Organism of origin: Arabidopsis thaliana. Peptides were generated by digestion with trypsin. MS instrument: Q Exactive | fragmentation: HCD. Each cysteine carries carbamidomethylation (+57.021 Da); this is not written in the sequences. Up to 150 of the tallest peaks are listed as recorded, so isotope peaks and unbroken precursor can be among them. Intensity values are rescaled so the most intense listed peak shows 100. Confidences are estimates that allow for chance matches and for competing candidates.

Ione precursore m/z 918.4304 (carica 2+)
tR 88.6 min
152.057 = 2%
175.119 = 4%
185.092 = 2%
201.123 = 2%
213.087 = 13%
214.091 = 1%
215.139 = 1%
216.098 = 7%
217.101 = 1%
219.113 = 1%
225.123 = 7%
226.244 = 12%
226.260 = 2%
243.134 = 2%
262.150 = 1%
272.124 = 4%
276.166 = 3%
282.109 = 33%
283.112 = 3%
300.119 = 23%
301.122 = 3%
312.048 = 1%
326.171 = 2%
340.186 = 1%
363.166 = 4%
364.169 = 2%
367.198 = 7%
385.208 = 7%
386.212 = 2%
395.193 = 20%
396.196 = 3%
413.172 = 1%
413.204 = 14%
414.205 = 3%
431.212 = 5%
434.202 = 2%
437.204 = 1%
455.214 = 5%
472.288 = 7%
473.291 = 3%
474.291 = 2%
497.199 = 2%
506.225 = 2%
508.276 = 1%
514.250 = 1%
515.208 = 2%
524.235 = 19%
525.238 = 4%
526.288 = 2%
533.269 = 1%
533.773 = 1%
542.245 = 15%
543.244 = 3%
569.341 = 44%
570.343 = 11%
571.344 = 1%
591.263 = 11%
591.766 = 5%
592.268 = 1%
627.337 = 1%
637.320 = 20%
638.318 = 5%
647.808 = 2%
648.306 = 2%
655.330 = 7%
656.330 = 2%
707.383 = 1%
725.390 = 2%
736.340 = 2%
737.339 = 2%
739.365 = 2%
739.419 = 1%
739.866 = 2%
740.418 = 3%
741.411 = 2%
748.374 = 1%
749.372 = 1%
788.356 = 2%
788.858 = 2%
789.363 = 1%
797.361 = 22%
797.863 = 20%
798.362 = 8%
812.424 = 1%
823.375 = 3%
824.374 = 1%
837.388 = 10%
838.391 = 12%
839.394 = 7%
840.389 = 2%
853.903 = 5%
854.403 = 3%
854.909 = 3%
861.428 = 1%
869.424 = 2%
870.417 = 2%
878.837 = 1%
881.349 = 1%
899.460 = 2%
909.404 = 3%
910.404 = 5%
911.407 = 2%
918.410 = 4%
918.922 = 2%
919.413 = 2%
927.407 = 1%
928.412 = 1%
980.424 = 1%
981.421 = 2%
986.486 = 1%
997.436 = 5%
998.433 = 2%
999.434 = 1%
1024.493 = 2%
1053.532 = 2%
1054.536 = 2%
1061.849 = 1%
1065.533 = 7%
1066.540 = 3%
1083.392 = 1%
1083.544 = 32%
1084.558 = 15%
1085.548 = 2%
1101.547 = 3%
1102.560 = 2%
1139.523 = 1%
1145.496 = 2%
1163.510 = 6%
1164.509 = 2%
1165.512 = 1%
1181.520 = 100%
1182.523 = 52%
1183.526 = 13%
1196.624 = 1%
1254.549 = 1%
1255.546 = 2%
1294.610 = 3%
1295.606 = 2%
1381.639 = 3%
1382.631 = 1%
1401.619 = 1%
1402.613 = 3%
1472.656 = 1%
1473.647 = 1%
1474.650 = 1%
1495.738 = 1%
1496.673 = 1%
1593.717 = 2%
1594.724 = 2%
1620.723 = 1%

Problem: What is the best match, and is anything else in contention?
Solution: [+42.0106]-SLPDSLPSSSSS[+79.9663]PPVTR (0.98)

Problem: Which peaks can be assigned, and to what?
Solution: 175.119 = y1; 276.166 = y2; 472.288 = y4; 569.341 = y5; 736.340 = y6; 823.375 = y7; 910.404 = y8; 997.436 = y9; 1181.520 = y11; 591.263 = y11++; 1294.610 = y12; 647.808 = y12++; 1381.639 = y13; 1496.673 = y14; 1593.717 = y15; 797.361 = y15++; 853.903 = y16++; 243.134 = b2; 340.186 = b3; 455.214 = b4; 542.245 = b5; 655.330 = b6; 725.390 = y7-H3PO4; 812.424 = y8-H3PO4; 899.460 = y9-H3PO4; 986.486 = y10-H3PO4; 1083.544 = y11-H3PO4; 1163.510 = y11-H2O; 1196.624 = y12-H3PO4; 1495.738 = y15-H3PO4; 748.374 = y15-H3PO4++; 788.356 = y15-H2O++; 225.123 = b2-H2O; 437.204 = b4-H2O; 524.235 = b5-H2O; 637.320 = b6-H2O; 215.139 = a2; 514.250 = a5; 627.337 = a6; 185.092 = PS internal; 201.123 = SL internal; 213.087 = PD internal; 272.124 = PSS internal; 282.109 = PDS-H2O internal; 300.119 = PDS internal; 326.171 = LPD internal; 385.208 = SLPS internal; 413.204 = LPDS internal; 214.091 = PD internal iso1; 283.112 = PDS-H2O internal iso1; 301.122 = PDS internal iso1; 386.212 = SLPS internal iso1; 414.205 = LPDS internal iso1; 473.291 = y4 iso1; 474.291 = y4 iso2; 525.238 = b5-H2O iso1; 543.244 = b5 iso1; 570.343 = y5 iso1; 571.344 = y5 iso2; 591.766 = y11++ iso1; 592.268 = y11++ iso2; 638.318 = b6-H2O iso1; 648.306 = y12++ iso1; 656.330 = b6 iso1; 737.339 = y6 iso1; 788.858 = y15-H2O++ iso1; 789.363 = y15-H2O++ iso2; 797.863 = y15++ iso1; 798.362 = y15++ iso2; 824.374 = y7 iso1; 854.403 = y16++ iso1; 854.909 = y16++ iso2; 911.407 = y8 iso1; 998.433 = y9 iso1; 999.434 = y9 iso2; 1164.509 = y11-H2O iso1; 1165.512 = y11-H2O iso2; 1182.523 = y11 iso1; 1183.526 = y11 iso2; 1295.606 = y12 iso1; 1382.631 = y13 iso1; 1594.724 = y15 iso1